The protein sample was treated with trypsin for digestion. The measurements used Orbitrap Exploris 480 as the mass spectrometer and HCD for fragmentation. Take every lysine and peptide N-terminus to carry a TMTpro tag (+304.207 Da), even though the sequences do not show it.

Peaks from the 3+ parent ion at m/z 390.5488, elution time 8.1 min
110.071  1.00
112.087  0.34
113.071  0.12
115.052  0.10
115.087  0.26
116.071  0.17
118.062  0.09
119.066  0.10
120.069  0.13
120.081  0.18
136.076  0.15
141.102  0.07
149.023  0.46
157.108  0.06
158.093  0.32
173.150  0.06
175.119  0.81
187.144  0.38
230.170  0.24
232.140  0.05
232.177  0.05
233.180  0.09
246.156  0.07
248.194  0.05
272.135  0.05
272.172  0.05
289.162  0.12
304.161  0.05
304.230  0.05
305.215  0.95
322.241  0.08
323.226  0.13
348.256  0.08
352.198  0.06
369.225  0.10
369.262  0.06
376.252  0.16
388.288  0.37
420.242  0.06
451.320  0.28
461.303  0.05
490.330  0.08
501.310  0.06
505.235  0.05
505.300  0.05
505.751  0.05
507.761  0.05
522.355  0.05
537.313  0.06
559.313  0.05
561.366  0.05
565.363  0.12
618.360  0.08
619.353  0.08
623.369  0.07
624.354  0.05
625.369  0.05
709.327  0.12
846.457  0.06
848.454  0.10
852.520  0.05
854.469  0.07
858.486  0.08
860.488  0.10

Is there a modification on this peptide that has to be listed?
None.

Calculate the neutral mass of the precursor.
Taking the proton mass 1.00728 off the m/z and then multiplying by 3 gives 1168.625 Da.

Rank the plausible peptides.
* RGFSEGGR [0.99]

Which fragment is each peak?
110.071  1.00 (n/a)
112.087  0.34 (imm(R-NH3))
113.071  0.12 (n/a)
115.052  0.10 (n/a)
115.087  0.26 (n/a)
116.071  0.17 (n/a)
118.062  0.09 (n/a)
119.066  0.10 (n/a)
120.069  0.13 (n/a)
120.081  0.18 (imm(F))
136.076  0.15 (n/a)
141.102  0.07 (n/a)
149.023  0.46 (n/a)
157.108  0.06 (y1-H2O)
158.093  0.32 (y1-NH3)
173.150  0.06 (n/a)
175.119  0.81 (y1)
187.144  0.38 (n/a)
230.170  0.24 (n/a)
232.140  0.05 (y2)
232.177  0.05 (n/a)
233.180  0.09 (n/a)
246.156  0.07 (n/a)
248.194  0.05 (n/a)
272.135  0.05 (y3-NH3)
272.172  0.05 (n/a)
289.162  0.12 (y3)
304.161  0.05 (n/a)
304.230  0.05 (n/a)
305.215  0.95 (intact tag)
322.241  0.08 (n/a)
323.226  0.13 (n/a)
348.256  0.08 (n/a)
352.198  0.06 (n/a)
369.225  0.10 (n/a)
369.262  0.06 (n/a)
376.252  0.16 (n/a)
388.288  0.37 (n/a)
420.242  0.06 (n/a)
451.320  0.28 (n/a)
461.303  0.05 (n/a)
490.330  0.08 (n/a)
501.310  0.06 (b2-NH3)
505.235  0.05 (y5)
505.300  0.05 (n/a)
505.751  0.05 (n/a)
507.761  0.05 (n/a)
522.355  0.05 (n/a)
537.313  0.06 (n/a)
559.313  0.05 (n/a)
561.366  0.05 (n/a)
565.363  0.12 (n/a)
618.360  0.08 (n/a)
619.353  0.08 (n/a)
623.369  0.07 (n/a)
624.354  0.05 (n/a)
625.369  0.05 (n/a)
709.327  0.12 (y7)
846.457  0.06 (n/a)
848.454  0.10 (n/a)
852.520  0.05 (n/a)
854.469  0.07 (n/a)
858.486  0.08 (n/a)
860.488  0.10 (n/a)

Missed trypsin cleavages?
1 altogether: after R1.

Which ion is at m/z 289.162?
That peak, m/z 289.162, is y3: the last 3 residues (GGR), charge 1+.

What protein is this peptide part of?
Sarcoplasmic/endoplasmic reticulum calcium ATPase regulator ARLN (ARLN, Q8WVX3), residues 18 to 25.